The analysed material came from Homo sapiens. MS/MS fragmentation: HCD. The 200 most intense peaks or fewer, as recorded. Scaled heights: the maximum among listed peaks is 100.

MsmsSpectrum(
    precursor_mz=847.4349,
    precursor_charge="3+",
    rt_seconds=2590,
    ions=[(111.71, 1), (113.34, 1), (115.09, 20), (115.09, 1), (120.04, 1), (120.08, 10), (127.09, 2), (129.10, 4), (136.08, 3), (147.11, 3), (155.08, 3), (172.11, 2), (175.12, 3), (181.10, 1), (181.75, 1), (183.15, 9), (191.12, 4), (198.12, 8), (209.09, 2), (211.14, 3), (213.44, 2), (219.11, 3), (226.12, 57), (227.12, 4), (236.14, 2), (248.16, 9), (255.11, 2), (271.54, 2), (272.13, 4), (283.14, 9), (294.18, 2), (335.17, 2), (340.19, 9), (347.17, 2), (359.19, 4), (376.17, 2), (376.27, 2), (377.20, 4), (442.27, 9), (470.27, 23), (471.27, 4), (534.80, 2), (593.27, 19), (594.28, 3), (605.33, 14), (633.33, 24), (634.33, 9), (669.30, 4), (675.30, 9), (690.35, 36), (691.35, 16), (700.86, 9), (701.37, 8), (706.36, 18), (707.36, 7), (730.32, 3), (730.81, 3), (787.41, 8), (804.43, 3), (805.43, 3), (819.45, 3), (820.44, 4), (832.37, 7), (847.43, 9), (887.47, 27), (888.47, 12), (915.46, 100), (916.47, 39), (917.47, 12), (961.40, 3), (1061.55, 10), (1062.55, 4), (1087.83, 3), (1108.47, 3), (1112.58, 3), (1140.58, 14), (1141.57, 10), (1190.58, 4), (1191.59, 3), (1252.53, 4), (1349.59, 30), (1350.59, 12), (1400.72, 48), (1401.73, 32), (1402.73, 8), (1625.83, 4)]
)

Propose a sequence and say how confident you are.
1. RDVVYGPQPQPLENQLLSEETK (99%)

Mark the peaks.
127.09,int. GP-CO
129.10,y1-H2O
136.08,immonium Y
147.11,y1
155.08,int. GP
183.15,int. PL-CO
198.12,int. PQ-CO
211.14,int. PL
226.12,int. PQ
227.12,int. PQ isotope
248.16,y2
255.11,b2-NH3
272.13,b2
283.14,int. GPQ
340.19,int. PLE
359.19,y3-H2O
377.20,y3
442.27,a4
470.27,b4
471.27,b4 isotope
593.27,y5
594.28,y5 isotope
605.33,a5
633.33,b5
634.33,b5 isotope
690.35,b6
691.35,b6 isotope
700.86,y12++
701.37,y12++ isotope
706.36,y6
707.36,y6 isotope
787.41,b7
847.43,precursor+++
887.47,a8
888.47,a8 isotope
915.46,b8
916.47,b8 isotope
917.47,b8 2nd isotope
1061.55,y9
1062.55,y9 isotope
1112.58,a10
1140.58,b10
1141.57,b10 isotope
1190.58,y10
1400.72,y12
1401.73,y12 isotope
1402.73,y12 2nd isotope
1625.83,y14

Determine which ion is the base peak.
m/z 915.46 is assigned as b8, that is, the first 8 residues (RDVVYGPQ), charge 1+.

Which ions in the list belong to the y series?
y1, y2, y3, y5, y6, y9, y10, y12 and y14.

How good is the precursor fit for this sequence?
The calculated m/z equals 847.4379; accordingly, the error equals -3.5 ppm.